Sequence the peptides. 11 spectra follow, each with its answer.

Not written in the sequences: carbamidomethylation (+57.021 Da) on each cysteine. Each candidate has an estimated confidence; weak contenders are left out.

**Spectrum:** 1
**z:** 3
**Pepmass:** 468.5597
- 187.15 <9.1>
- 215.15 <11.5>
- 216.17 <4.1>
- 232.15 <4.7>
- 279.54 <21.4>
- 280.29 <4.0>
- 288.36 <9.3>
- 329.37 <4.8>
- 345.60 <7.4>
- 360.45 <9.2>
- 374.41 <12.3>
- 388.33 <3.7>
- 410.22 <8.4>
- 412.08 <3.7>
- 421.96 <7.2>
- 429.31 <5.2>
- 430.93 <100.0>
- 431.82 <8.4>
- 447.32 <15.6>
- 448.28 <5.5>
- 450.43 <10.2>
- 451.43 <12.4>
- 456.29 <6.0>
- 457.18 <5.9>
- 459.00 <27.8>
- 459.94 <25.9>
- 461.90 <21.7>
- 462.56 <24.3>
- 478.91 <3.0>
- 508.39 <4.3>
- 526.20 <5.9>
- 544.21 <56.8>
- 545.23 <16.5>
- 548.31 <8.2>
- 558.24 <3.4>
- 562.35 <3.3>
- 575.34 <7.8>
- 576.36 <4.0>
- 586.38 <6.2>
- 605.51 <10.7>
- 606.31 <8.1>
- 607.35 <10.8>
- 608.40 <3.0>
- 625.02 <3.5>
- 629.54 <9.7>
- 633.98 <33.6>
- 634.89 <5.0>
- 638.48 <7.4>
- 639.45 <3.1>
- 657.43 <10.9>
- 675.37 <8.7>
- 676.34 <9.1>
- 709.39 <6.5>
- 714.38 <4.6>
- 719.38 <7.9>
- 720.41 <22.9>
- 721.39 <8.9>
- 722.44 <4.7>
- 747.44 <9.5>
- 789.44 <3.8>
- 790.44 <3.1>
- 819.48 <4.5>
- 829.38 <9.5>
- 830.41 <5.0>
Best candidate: HGSFDIGDQSGRK [0.99]
Theoretical neutral mass: 1402.6589 Da
Share of listed intensity explained: 50%
Fragment matches:
215.15	b4^2+
288.36	y5^2+
329.37	b6^2+
374.41	y7^2+
430.93	y8^2+
447.32	y4
448.28	y4 M+1
462.56	prec-H2O^3+
544.21	b5
545.23	b5 M+1
575.34	y5
576.36	y5 M+1
605.51	y11^2+
629.54	b12^2+
633.98	y12^2+
657.43	b6
714.38	b7
747.44	y7
829.38	b8
830.41	b8 M+1

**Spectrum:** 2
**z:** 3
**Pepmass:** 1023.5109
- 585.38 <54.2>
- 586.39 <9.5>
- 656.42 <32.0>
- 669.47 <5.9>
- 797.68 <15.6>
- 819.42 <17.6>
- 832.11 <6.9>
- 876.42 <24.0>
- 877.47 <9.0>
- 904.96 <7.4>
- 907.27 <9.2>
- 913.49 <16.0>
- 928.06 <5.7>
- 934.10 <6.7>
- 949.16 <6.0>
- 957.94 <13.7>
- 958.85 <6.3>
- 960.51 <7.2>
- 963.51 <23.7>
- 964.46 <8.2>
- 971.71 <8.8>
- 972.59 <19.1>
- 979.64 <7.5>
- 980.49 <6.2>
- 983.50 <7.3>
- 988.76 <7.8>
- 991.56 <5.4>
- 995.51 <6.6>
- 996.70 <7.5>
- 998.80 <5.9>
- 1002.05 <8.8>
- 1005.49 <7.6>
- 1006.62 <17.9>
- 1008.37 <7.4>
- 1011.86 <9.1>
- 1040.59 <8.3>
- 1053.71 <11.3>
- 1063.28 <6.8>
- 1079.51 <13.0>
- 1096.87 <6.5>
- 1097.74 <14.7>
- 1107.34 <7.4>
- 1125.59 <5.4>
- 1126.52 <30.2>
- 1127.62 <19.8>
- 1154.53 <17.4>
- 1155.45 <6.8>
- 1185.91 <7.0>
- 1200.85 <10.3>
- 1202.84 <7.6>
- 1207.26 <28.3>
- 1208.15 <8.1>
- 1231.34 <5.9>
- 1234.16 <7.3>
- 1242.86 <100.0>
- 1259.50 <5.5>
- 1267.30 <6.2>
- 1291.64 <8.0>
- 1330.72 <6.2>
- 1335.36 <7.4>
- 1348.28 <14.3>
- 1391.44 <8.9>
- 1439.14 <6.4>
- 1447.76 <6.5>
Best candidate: LIVDEVNEQNPNDISYVYSGYAPLSIR [0.90]
Theoretical neutral mass: 3067.5138 Da
Share of listed intensity explained: 61%
Fragment matches:
585.38	y5
586.39	y5 M+1
656.42	y6
669.47	b6
797.68	b14^2+
819.42	y7
876.42	y8
877.47	y8 M+1
913.49	b16-H2O^2+
957.94	y17^2+
963.51	y9
964.46	y9 M+1
1040.59	b9
1053.71	b18^2+
1079.51	y19^2+
1125.59	b20^2+
1126.52	y10
1127.62	y10 M+1
1154.53	b10
1155.45	b10 M+1
1200.85	y21^2+
1207.26	b21^2+
1242.86	b22^2+
1391.44	b25^2+
1447.76	b26^2+

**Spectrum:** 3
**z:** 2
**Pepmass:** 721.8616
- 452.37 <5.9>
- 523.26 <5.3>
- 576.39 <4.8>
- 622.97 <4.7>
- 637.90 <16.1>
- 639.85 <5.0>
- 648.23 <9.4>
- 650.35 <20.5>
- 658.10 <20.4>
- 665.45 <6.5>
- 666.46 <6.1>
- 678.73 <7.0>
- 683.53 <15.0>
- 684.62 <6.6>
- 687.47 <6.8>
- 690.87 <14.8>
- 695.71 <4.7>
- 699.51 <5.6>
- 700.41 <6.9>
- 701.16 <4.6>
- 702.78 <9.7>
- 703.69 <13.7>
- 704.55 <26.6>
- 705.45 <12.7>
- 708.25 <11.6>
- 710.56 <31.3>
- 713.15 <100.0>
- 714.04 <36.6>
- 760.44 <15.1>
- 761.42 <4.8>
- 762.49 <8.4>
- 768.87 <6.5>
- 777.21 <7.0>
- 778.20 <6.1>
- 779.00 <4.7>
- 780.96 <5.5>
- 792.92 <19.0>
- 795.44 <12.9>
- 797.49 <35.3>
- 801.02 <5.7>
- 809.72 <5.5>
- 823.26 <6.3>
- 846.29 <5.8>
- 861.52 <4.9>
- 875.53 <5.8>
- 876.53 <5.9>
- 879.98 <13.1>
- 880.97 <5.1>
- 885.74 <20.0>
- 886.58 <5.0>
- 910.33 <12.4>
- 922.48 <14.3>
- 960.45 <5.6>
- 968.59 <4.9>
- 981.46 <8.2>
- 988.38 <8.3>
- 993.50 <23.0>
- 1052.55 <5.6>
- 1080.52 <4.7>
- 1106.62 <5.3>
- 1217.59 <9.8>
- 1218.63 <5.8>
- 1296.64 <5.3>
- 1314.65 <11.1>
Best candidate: KPSAALDSYFTDK [0.99]
Theoretical neutral mass: 1441.7089 Da
Share of listed intensity explained: 29%
Fragment matches:
658.10	y12^2+
665.45	b7-H2O
683.53	b7
684.62	b7 M+1
713.15	prec-H2O^2+
760.44	y6
761.42	y6 M+1
875.53	y7
988.38	y8
1052.55	a10
1080.52	b10
1217.59	y11
1218.63	y11 M+1
1314.65	y12

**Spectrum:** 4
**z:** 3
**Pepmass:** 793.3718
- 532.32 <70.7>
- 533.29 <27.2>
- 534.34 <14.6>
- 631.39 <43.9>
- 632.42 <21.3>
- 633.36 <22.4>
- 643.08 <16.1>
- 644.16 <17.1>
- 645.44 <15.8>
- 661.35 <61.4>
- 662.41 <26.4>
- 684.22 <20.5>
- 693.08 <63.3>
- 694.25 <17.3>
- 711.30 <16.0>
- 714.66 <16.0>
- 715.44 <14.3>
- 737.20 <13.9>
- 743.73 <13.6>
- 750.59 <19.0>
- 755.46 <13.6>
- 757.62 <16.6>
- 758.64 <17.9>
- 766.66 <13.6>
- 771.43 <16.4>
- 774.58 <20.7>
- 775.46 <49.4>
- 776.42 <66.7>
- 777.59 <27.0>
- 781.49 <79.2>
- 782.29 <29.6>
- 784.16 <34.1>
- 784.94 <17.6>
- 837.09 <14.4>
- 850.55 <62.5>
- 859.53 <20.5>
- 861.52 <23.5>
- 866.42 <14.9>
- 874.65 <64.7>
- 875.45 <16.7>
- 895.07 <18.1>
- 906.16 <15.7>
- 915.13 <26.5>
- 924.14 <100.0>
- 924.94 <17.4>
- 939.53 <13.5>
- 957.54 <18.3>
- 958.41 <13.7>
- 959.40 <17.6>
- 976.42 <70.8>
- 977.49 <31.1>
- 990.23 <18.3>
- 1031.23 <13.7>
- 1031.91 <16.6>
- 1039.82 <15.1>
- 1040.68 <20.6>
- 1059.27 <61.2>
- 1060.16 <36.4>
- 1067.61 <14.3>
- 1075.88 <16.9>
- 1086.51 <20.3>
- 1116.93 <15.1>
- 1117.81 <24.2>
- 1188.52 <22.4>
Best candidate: DLATMVNEQGETIDSIEGNVDK [0.99]
Theoretical neutral mass: 2377.0955 Da
Share of listed intensity explained: 45%
Fragment matches:
532.32	y5 or b5
631.39	b6
632.42	b6 M+1
645.44	b12^2+
661.35	y6
662.41	y6 M+1
693.08	b13-H2O^2+
774.58	y7
850.55	b16-H2O^2+
859.53	b16^2+
861.52	y8
874.65	y16^2+
915.13	b17-H2O^2+ or y17-H2O^2+
924.14	y17^2+ or b17^2+
976.42	y9
977.49	y9 M+1
1059.27	b20^2+
1188.52	b11

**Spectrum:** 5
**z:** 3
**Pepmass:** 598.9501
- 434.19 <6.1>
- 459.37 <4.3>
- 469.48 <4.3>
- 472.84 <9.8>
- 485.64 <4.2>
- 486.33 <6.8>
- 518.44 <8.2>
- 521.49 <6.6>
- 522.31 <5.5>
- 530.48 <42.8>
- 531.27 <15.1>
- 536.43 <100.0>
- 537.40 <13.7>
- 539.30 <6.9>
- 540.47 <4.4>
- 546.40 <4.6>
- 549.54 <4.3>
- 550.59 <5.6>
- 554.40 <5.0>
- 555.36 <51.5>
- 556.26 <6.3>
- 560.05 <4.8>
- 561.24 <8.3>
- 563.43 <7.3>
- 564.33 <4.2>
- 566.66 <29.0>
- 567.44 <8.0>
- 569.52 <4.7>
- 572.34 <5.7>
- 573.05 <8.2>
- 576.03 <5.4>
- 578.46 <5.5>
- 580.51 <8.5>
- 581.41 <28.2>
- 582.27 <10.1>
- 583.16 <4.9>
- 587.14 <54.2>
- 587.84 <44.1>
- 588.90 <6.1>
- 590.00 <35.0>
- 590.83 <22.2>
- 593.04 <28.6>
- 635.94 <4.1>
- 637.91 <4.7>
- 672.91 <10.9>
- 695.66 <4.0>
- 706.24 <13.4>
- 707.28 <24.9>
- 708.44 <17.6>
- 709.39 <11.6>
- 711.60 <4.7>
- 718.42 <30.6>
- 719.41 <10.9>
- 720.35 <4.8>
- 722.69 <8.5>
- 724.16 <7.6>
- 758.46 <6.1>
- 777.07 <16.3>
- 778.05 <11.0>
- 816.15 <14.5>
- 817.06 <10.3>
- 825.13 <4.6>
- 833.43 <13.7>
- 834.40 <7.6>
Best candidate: QNHAASDTHDPIFVDK [0.99]
Theoretical neutral mass: 1793.8333 Da
Share of listed intensity explained: 31%
Fragment matches:
536.43	y9^2+
587.84	b11^2+
672.91	y12^2+
706.24	b7-H2O
707.28	b7-NH3
718.42	y6
719.41	y6 M+1
724.16	b7
777.07	y14^2+
833.43	y7
834.40	y7 M+1

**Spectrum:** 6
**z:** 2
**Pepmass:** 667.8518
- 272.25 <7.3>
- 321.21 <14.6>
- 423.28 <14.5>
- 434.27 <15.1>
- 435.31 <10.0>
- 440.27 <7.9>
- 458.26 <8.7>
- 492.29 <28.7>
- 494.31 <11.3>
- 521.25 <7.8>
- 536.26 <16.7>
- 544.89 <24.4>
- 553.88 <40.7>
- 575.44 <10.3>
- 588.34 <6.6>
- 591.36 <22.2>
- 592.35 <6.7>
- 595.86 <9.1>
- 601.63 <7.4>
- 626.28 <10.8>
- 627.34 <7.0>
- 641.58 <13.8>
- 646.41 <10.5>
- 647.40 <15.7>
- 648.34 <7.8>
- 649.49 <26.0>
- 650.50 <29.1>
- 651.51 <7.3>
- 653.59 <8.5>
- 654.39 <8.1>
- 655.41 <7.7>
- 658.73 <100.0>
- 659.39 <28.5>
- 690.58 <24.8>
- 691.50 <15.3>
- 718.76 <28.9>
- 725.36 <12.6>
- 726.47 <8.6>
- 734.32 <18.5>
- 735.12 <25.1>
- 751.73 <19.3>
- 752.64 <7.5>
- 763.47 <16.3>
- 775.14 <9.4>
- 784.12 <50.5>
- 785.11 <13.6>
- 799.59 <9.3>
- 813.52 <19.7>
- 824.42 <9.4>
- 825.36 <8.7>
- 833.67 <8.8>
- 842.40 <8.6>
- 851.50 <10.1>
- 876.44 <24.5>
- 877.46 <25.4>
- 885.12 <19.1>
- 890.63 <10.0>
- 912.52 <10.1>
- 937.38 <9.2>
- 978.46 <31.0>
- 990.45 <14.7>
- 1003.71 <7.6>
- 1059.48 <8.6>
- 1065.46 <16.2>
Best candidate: DLQTNVQLFEK [0.99]
Theoretical neutral mass: 1333.6878 Da
Share of listed intensity explained: 27%
Fragment matches:
423.28	y3
440.27	b4-H2O
458.26	b4
536.26	y4
553.88	y9^2+
658.73	prec-H2O^2+
763.47	y6
877.46	y7
912.52	b8
978.46	y8
1059.48	b9

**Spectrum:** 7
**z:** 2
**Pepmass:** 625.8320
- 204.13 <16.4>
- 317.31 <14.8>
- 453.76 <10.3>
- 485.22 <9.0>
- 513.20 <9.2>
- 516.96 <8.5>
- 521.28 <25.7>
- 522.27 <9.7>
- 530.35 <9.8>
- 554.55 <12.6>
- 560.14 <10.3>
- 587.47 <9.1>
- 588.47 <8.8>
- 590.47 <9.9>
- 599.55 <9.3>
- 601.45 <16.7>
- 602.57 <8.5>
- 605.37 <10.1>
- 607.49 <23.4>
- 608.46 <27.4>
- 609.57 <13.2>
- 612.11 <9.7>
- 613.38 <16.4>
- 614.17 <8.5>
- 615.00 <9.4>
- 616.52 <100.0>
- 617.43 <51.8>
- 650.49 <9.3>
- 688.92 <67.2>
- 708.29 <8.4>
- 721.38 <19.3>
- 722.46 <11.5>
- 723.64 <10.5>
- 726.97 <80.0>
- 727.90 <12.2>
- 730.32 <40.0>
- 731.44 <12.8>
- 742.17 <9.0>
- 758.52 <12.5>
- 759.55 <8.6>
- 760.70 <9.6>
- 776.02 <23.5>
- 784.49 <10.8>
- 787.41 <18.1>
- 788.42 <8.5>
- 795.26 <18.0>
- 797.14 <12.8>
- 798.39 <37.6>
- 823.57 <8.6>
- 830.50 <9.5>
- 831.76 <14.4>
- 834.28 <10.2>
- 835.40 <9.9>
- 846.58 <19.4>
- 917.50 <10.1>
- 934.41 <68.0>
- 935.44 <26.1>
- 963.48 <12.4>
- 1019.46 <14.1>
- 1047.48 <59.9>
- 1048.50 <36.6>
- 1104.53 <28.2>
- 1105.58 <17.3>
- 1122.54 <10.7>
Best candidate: MREIAEGFLGK [0.99]
Theoretical neutral mass: 1249.6489 Da
Share of listed intensity explained: 43%
Fragment matches:
204.13	y2
513.20	b4-NH3
521.28	y5
522.27	y5 M+1
530.35	b4
616.52	prec-H2O^2+
721.38	y7
722.46	y7 M+1
730.32	b6
731.44	b6 M+1
787.41	b7
788.42	b7 M+1
917.50	b8-NH3
934.41	b8
935.44	b8 M+1
963.48	y9
1047.48	b9
1048.50	b9 M+1
1104.53	b10
1105.58	b10 M+1

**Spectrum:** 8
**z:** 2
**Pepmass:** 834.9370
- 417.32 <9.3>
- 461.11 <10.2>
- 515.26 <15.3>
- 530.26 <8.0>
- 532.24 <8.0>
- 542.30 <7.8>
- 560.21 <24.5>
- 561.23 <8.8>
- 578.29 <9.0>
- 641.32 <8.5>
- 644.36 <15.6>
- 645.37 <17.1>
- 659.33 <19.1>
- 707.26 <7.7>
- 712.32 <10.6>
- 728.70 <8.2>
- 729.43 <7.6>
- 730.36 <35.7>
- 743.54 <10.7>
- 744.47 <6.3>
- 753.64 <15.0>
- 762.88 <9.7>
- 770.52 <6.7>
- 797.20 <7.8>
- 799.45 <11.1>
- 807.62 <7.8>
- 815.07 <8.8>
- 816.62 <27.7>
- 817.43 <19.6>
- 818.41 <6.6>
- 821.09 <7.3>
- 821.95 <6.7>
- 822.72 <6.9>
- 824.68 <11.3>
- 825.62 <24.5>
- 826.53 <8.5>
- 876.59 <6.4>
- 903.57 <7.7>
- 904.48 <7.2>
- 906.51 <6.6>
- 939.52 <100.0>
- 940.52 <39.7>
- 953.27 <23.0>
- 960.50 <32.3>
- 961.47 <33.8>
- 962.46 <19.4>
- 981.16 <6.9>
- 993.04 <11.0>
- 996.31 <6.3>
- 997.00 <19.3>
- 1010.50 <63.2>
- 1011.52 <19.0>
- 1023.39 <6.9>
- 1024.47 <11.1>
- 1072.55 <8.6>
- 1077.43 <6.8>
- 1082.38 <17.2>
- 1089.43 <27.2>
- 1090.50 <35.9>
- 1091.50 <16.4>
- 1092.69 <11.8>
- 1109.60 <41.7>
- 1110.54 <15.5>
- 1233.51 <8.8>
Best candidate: EADMIVAPLTINPER [0.90]
Theoretical neutral mass: 1667.8553 Da
Share of listed intensity explained: 38%
Fragment matches:
515.26	y4
532.24	a5
542.30	b5-H2O
560.21	b5
561.23	b5 M+1
641.32	b6-H2O
659.33	b6
712.32	b7-H2O or y6-NH3
729.43	y6
730.36	b7
770.52	y14^2+
939.52	y8
1010.50	y9
1011.52	y9 M+1
1023.39	b10-H2O
1109.60	y10
1110.54	y10 M+1

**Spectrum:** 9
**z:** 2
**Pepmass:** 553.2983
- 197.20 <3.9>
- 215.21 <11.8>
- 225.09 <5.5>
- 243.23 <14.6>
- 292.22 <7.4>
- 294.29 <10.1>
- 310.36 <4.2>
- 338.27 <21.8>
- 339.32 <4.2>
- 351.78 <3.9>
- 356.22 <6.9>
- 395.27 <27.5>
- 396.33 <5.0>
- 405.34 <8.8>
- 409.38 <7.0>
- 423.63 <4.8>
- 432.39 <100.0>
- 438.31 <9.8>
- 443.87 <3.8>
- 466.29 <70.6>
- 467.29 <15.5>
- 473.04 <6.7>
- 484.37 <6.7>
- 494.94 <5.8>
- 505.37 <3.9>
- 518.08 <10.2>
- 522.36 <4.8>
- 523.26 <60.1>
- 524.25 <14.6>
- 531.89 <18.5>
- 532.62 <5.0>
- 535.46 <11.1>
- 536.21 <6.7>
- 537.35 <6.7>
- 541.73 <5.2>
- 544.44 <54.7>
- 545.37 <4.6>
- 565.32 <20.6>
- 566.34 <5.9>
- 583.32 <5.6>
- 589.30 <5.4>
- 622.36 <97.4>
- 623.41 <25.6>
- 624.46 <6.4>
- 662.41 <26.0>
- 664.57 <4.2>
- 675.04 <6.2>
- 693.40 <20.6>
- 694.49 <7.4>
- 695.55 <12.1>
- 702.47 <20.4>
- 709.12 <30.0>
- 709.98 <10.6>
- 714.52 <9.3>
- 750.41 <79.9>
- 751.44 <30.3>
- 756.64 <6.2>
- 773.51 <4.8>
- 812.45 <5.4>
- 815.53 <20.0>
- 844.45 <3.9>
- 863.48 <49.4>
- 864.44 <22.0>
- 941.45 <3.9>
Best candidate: EILGAVNDFK [0.99]
Theoretical neutral mass: 1104.5815 Da
Share of listed intensity explained: 73%
Fragment matches:
215.21	a2
225.09	b2-H2O
243.23	b2
294.29	y2
338.27	b3-H2O
356.22	b3
395.27	b4-H2O
396.33	b4-H2O M+1
409.38	y3
432.39	y8^2+
466.29	b5-H2O
467.29	b5-H2O M+1
484.37	b5
505.37	y4-H2O
523.26	y4
524.25	y4 M+1
544.44	prec-H2O^2+
565.32	b6-H2O
566.34	b6-H2O M+1
583.32	b6
622.36	y5
623.41	y5 M+1
693.40	y6
694.49	y6 M+1
750.41	y7
751.44	y7 M+1
812.45	b8
863.48	y8
864.44	y8 M+1
941.45	b9-H2O

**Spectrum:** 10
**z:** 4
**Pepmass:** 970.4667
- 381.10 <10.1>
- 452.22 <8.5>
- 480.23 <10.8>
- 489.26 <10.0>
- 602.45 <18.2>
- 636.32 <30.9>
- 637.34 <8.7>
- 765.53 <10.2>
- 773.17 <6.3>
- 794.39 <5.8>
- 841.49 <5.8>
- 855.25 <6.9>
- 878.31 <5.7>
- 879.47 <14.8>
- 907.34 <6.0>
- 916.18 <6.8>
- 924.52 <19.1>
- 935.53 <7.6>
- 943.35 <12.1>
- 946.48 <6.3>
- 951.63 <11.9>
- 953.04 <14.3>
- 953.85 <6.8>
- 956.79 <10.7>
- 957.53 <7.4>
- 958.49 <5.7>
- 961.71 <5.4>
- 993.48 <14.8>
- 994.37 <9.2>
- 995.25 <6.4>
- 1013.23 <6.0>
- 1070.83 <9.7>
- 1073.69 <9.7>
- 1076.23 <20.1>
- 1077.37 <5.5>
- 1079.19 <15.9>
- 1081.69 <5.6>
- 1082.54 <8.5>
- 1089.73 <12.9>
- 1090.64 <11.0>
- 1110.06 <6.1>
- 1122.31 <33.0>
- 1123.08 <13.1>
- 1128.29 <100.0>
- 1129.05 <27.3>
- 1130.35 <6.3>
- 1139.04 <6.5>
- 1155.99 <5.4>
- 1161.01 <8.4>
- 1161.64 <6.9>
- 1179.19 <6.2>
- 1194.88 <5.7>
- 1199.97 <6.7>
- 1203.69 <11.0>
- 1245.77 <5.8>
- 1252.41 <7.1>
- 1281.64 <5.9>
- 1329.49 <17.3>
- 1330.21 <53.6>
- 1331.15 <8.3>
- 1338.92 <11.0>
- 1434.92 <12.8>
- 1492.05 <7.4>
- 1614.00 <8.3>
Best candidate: EGPDVFEEVEEVPTRKPGSISDYDPLNNEFGSIGR [0.90]
Theoretical neutral mass: 3877.8283 Da
Share of listed intensity explained: 40%
Fragment matches:
381.10	b4-H2O
452.22	b8^2+
480.23	b5-H2O
489.26	y5
602.45	y11^2+
636.32	y6
637.34	y6 M+1
765.53	y7
879.47	y8
993.48	y9
994.37	y9 M+1
1079.19	y29^3+
1089.73	b20-H2O^2+
1128.29	y30^3+
1161.64	y21^2+
1203.69	y11
1338.92	b24^2+
1434.92	b26-H2O^2+

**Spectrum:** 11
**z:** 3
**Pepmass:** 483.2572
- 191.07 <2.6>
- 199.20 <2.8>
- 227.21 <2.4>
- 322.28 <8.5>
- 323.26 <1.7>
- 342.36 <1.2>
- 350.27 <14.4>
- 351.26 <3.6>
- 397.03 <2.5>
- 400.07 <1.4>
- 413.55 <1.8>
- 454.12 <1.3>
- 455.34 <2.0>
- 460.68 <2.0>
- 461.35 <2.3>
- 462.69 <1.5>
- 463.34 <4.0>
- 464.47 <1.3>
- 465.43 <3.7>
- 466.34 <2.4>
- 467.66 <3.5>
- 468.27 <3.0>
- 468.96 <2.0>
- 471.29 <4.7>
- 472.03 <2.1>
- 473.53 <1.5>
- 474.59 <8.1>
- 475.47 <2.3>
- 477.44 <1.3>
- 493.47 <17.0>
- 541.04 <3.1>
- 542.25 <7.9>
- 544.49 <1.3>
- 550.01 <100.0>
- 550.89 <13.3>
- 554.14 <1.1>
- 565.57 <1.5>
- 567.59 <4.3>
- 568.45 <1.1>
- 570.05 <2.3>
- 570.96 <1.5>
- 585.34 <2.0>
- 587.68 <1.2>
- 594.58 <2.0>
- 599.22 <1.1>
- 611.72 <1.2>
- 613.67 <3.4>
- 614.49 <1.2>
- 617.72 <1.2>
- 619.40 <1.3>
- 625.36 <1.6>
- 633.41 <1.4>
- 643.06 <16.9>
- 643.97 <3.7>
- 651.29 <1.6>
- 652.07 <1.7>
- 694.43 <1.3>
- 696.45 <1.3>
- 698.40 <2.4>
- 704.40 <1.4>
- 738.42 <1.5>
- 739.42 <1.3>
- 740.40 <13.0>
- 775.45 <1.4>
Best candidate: YWLPLAAENKDK [0.99]
Theoretical neutral mass: 1446.7507 Da
Share of listed intensity explained: 56%
Fragment matches:
322.28	a2
350.27	b2
351.26	b2 M+1
463.34	b3
464.47	b3 M+1
493.47	y9^2+
542.25	b4-H2O
550.01	y10^2+
643.06	y11^2+

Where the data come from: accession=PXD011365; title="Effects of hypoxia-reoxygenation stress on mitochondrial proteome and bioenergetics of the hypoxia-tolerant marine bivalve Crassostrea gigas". The analysed material came from Magallana gigas. Digest: trypsin. The fragment scans are low resolution (about ±0.5 m/z).